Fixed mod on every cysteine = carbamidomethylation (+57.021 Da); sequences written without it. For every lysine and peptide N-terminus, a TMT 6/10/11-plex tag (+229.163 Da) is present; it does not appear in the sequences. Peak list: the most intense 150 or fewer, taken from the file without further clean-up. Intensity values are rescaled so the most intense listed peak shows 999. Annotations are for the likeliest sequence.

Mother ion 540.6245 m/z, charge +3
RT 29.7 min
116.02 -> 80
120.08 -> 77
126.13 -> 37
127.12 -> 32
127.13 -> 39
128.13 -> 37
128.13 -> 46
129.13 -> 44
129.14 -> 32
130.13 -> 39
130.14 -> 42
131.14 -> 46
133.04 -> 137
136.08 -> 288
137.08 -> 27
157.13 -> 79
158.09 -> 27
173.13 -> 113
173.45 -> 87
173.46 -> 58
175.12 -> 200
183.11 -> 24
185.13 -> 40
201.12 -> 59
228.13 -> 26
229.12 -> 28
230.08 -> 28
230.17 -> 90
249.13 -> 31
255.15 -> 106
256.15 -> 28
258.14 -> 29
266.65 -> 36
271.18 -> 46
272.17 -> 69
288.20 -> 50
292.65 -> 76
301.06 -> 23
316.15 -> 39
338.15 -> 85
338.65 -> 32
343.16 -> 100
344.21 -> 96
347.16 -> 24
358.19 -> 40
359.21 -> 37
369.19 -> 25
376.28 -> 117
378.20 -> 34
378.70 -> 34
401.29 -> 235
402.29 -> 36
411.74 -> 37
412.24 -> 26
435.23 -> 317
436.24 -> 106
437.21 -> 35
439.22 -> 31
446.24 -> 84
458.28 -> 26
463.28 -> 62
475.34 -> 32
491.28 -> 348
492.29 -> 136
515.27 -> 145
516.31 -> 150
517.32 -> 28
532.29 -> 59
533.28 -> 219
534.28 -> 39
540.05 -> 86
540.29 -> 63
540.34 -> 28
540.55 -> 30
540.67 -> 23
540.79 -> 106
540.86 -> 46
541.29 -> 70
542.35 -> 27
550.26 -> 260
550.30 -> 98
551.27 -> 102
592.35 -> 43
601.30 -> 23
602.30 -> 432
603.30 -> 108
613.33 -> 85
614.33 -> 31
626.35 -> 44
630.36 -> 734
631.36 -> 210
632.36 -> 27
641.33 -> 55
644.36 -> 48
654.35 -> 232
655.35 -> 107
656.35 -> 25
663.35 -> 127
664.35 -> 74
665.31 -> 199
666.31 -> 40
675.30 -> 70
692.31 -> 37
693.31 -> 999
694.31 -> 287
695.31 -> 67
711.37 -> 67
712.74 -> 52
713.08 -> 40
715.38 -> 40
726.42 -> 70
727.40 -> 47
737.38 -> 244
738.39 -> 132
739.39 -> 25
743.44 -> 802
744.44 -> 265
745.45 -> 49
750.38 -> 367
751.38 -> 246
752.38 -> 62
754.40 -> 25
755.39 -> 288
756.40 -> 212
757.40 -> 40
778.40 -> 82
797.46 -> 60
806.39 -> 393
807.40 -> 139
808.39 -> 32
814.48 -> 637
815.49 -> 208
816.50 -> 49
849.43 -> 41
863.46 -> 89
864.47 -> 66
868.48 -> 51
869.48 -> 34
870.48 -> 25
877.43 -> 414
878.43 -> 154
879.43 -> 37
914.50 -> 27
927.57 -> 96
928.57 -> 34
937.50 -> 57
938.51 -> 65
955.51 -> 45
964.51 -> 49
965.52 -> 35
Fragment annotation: 175.12: y(1) +R | 288.20: y(2) +L | 401.29: y(3) +L | 516.31: y(4) +D | 630.36: y(5) +N | 743.44: y(6) +L | 814.48: y(7) +A | 927.57: y(8) +L | 359.21: b(1) +E | 446.24: b(2) +S | 533.28: b(3) +S | 693.31: b(4) +C | 806.39: b(5) +L | 877.43: b(6) +A | 158.09: y(1)-17 | 271.18: y(2)-17 | 613.33: y(5)-17 | 726.42: y(6)-17 | 797.46: y(7)-17 | 515.27: b(3)-18 | 675.30: b(4)-18 | 665.31: a(4) | 778.40: a(5) | 849.43: a(6) | 157.13: int LA-28 | 185.13: int LA | 201.12: int DL-28 | 228.13: int LN | 229.12: int DL | 230.08: int ND | 343.16: int LND | 133.04: imm. C(cam) | 230.17: cleaved tag | 126.13: reporter ion | 127.12: reporter ion | 127.13: reporter ion | 128.13: reporter ion | 128.13: reporter ion | 129.13: reporter ion | 129.14: reporter ion | 130.13: reporter ion | 130.14: reporter ion | 131.14: reporter ion | 402.29: y(3) isotope | 517.32: y(4) isotope | 534.28: b(3) isotope | 614.33: y(5)-17 isotope | 631.36: y(5) isotope | 632.36: y(5) 2nd isotope | 666.31: a(4) isotope | 694.31: b(4) isotope | 695.31: b(4) 2nd isotope | 744.44: y(6) isotope | 745.45: y(6) 2nd isotope | 807.40: b(5) isotope | 808.39: b(5) 2nd isotope | 815.49: y(7) isotope | 816.50: y(7) 2nd isotope | 878.43: b(6) isotope | 879.43: b(6) 2nd isotope | 928.57: y(8) isotope
Ranking:
1. ESSCLALNDLLR [99%]
Modified residues: only the fixed ones; Formula: C65[13C]4H119N18[15N]O23S; Precursor mass error: -2.1 ppm; Matched intensity: 53%; Backbone bonds with an ion: 11 of 11; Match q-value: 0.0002; From protein: Proteasome adapter and scaffold protein ECM29 (ECPAS, Q5VYK3); Position in protein: 1180-1191; Protein's organism: Homo sapiens; Stretches of unproven order: none

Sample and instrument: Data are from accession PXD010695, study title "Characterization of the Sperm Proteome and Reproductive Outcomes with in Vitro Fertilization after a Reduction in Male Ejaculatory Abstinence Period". Sampled organism(s): Homo sapiens. The sample: material: sperm from semen; clinical group: normal. The peptides result from digestion with trypsin. Instrument: Orbitrap Fusion; fragmentation: HCD.